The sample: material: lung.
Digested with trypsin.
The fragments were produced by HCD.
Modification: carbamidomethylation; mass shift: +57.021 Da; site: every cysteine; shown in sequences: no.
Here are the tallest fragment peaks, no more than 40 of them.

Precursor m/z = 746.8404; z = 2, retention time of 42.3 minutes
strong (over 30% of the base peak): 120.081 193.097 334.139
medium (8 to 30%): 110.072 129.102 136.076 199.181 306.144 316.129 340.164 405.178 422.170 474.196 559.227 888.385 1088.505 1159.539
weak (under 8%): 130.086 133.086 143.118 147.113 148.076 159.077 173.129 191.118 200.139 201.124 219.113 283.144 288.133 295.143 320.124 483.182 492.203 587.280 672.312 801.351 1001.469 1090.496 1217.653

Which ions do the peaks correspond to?
immonium H at 110.072; immonium F at 120.081; y(1)-H2O at 129.102; y(1)-NH3 at 130.086; y(1) at 147.113; b(2) at 159.077; internal LS-CO at 173.129; internal FA-CO at 191.118; internal LS at 201.124; internal FA at 219.113; b(3)-H2O at 288.133; b(3) at 306.144; internal FAD at 334.139; y(3) at 422.170; b(5)-H2O at 474.196; b(5) at 492.203; y(4) at 559.227; b(6)-H2O at 587.280; y(5) at 672.312; y(6) at 801.351; y(7) at 888.385; y(8) at 1001.469

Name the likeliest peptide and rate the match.
GTFADLSELHCDK [confident]

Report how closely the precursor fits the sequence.
A theoretical m/z of 746.8405 puts the error at -0.1 ppm.

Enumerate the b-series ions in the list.
b2, b3 and b5.